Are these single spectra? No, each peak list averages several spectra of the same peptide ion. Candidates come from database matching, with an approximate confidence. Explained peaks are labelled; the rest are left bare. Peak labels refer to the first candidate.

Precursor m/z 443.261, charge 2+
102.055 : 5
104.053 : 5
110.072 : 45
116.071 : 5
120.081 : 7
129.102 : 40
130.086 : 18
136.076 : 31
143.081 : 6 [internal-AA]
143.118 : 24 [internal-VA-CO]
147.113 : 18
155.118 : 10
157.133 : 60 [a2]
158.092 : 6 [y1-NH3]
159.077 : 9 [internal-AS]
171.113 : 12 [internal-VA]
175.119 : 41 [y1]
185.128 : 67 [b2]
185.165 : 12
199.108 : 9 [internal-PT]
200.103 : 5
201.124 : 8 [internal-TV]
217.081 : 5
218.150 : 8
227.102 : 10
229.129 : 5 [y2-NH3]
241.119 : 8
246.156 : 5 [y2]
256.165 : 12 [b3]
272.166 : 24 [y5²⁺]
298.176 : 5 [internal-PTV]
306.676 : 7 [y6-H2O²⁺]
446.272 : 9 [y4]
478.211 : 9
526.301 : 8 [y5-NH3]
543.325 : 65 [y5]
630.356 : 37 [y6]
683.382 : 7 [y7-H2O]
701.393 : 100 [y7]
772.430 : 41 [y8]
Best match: LAASPTVAR (firm)
Modified residues: none | Chemical formula: C38H68N12O12 | Monoisotopic mass: 884.5080 Da | Matched intensity: 70% | Bond coverage: 7 of 8

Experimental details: Sampled organism(s): Escherichia coli. Fragmentation used: HCD.